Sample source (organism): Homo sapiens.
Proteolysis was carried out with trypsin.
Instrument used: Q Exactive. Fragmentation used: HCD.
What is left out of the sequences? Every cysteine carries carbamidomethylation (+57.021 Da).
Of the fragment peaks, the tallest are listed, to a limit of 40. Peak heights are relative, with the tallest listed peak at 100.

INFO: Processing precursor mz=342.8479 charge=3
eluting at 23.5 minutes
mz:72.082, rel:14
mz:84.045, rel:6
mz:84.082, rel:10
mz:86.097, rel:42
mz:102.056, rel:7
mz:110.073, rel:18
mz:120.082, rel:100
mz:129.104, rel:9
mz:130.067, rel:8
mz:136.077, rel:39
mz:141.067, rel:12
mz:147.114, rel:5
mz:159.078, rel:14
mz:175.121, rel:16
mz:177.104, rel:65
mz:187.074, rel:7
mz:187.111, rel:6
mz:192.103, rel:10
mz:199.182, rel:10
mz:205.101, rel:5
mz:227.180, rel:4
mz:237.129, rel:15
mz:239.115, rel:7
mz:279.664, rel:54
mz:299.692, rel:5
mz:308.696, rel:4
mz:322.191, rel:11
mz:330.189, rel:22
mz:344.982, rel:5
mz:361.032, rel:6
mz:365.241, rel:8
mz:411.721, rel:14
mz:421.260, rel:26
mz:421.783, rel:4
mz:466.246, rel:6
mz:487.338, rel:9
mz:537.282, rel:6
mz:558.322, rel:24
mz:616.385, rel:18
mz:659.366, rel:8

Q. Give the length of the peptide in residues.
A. 8 residues long.

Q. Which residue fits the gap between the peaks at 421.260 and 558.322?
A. Observed 137.062, residue mass 137.059, matched to histidine (H).

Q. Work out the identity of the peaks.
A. 120.082 (immonium F) | 177.104 (a2) | 279.664 (y4++) | 136.077 (immonium Y) | 421.260 (y3) | 558.322 (y4) | 330.189 (y5++) | 110.073 (immonium H) | 175.121 (y1) | 72.082 (immonium V) | 411.721 (y6++) | 322.191 (y2) | 659.366 (y5) | 239.115 (TH internal) | 205.101 (b2)

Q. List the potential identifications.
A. GFYTHVFR
Conf.: 0.99

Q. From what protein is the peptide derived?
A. Prothrombin (F2, P00734), residues 601 to 608; number of other genes with the same peptide: 1.